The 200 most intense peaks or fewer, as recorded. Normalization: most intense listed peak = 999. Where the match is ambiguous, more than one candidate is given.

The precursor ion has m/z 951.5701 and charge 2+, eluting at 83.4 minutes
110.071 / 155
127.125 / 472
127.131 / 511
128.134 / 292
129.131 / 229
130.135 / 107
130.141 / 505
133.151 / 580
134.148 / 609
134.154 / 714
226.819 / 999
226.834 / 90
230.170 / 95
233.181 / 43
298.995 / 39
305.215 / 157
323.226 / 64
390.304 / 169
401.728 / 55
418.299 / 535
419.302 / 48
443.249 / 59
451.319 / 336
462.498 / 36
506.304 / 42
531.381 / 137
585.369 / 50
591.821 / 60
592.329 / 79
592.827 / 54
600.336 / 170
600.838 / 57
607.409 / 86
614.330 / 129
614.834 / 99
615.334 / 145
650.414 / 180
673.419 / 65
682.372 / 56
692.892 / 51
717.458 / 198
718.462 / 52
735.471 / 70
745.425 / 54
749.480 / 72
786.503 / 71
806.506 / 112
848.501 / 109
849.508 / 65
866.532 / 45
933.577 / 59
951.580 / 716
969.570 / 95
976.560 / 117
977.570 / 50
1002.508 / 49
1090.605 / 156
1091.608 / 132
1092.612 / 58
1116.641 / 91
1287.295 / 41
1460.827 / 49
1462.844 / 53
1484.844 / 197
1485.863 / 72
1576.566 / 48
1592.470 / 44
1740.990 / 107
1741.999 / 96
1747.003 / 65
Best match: (+304.21)-LPTGIFYAQGVK(+304.21) [0.99]
Calculated mass: 1901.1272 Da
Precursor mass error: -0.8 ppm
Explained intensity: 55%
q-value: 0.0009
Explained peaks:
mz,ion
127.125,reporter ion
127.131,reporter ion
128.134,reporter ion
129.131,reporter ion
130.135,reporter ion
130.141,reporter ion
133.151,reporter ion
134.148,reporter ion
134.154,reporter ion
305.215,tag ion
390.304,a1+
418.299,b1+
419.302,b1+ 13C
451.319,y1+
607.409,y3+
673.419,b4+
717.458,y4-H2O+
718.462,y4-H2O+ 13C
735.471,y4+
786.503,b5+
806.506,y5+
933.577,b6+
969.570,y6+
1116.641,y7+
1484.844,y11+

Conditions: The digesting enzyme was trypsin. The peptides were measured on Orbitrap Fusion Lumos.